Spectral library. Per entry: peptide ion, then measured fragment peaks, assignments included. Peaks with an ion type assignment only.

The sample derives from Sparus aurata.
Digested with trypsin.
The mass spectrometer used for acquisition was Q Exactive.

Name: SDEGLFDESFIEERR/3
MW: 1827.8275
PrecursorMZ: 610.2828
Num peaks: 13
175.070 40 a2
175.118 32 y1
203.065 63 b2
245.076 14 int(DE)
331.217 14 y2
468.746 19 y7²⁺
533.268 56 y8²⁺
590.780 37 y9²⁺
664.314 94 y10²⁺
720.856 22 y11²⁺
749.366 100 y12²⁺
804.882 24 y13-H2O²⁺
813.887 56 y13²⁺
Confidence: 99%

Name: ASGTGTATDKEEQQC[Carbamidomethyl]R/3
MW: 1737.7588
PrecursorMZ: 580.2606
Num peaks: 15
131.082 71 a2
141.066 33 b2-H2O
159.077 73 b2
175.120 24 y1
198.088 32 b3-H2O
597.268 48 y9²⁺
632.787 46 y10²⁺
683.310 30 y11²⁺
720.314 43 y5
781.851 47 y14-H2O²⁺
790.855 100 y14²⁺
834.372 31 y15²⁺
849.355 44 y6
977.454 23 y7
1092.470 35 y8
Confidence: 99%